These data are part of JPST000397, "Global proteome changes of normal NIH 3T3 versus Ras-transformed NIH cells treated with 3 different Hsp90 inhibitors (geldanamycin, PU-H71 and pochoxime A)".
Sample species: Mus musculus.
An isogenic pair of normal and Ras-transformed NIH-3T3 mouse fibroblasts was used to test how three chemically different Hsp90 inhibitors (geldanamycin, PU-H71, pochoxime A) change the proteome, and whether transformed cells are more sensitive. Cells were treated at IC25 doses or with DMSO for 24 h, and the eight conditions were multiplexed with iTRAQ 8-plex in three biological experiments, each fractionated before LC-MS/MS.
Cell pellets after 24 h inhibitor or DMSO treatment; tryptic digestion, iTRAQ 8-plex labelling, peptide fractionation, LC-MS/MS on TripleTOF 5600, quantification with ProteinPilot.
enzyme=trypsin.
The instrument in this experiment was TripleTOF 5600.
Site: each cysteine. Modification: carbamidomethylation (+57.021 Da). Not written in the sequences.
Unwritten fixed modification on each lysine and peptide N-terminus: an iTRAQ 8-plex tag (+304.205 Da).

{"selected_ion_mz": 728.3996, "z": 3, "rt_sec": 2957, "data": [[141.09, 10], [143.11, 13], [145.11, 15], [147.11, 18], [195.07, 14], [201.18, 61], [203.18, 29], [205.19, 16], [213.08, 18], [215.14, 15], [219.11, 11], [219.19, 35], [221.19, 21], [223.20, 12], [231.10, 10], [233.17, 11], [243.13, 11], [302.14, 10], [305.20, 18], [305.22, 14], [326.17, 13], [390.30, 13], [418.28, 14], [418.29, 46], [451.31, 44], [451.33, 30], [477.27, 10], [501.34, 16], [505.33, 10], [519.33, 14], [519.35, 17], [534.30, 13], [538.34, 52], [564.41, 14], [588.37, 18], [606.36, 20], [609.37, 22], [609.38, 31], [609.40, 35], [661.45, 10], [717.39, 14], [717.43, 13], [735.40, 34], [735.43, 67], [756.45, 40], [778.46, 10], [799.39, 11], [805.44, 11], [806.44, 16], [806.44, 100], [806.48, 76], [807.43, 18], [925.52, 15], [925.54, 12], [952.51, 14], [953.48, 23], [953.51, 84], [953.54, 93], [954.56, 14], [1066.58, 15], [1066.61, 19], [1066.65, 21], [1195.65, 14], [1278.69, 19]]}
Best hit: LTSEAFIETMFASK
Assignment confidence: firm
Modifications: only the fixed ones; Calculated monoisotopic mass: 2182.1805 Da; Mass error: -1.6 ppm; Backbone bonds with an ion: 11 of 13; From protein: Xaa-Pro aminopeptidase 3 (Xpnpep3, B7ZMP1); Protein positions: 261-274; Measured neutral mass: 2182.177 Da
Identified fragments: 451.31: y1, 538.34: y2, 609.38: y3, 305.20: y3^2, 756.45: y4, 418.29: b1, 606.36: b3, 735.43: b4, 806.44: b5, 953.51: b6, 1066.61: b7, 1195.65: b8, 501.34: b2-H2O, 588.37: b3-H2O, 717.39: b4-H2O, 1278.69: b9-H2O, 390.30: a1, 778.46: a5, 925.52: a6